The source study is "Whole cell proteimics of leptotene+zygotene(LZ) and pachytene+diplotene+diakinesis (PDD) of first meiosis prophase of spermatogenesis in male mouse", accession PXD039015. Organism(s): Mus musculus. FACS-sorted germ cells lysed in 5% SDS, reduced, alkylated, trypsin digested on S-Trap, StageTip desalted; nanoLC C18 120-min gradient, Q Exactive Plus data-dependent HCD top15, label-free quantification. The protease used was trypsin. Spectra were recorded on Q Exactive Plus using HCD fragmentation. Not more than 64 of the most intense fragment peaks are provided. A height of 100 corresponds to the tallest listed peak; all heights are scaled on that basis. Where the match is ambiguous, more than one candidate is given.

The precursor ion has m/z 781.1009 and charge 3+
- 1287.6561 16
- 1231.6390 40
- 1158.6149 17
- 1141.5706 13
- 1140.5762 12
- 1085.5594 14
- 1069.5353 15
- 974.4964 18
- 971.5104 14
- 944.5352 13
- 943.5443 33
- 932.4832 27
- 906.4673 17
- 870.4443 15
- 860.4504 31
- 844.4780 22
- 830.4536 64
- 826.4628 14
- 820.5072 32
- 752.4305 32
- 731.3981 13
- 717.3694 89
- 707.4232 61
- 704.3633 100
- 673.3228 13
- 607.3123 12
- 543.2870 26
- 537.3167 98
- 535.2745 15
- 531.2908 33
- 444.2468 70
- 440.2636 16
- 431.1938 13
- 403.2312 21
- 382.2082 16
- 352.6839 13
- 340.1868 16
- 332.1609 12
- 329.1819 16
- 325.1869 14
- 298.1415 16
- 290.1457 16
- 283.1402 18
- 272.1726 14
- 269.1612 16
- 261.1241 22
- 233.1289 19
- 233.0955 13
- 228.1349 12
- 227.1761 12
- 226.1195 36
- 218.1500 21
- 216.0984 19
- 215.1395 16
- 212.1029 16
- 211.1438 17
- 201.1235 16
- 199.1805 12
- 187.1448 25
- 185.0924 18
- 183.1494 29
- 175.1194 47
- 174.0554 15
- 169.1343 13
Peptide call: VKTSTVDLPIESQLLWQLDR
Certainty: confident, 99%
PTMs: none
Monoisotopic mass: 2340.2689 Da
Error: +5.1 ppm
Source protein: Heat shock 70 kDa protein 4 (Hspa4, Q571M2)
Residues: 662-681
Taxon: Mus musculus
Observed mass: 2340.281 Da
Order not fixed by the main ion series: V1-D7, P9-I10, S12-Q13
Fragment matches:
175.1194  y1
290.1457  y2
403.2312  y3
531.2908  y4
717.3694  y5
830.4536  y6
943.5443  y7
1158.6149  y9
1287.6561  y10
731.3981  b7
844.4780  b8
211.1438  b2-NH3
826.4628  b8-H2O
329.1819  int(SQL)
340.1868  int(PIE)
Probable co-eluting peptide: GPFELEAFYSDPQGVPYPEAK, charge 3, m/z 781.04; its peaks: y2 218.1500, b4 431.1938, y4 444.2468, y5 607.3123, b6 673.3228, y6 704.3633, y8 860.4504, y10 1085.5594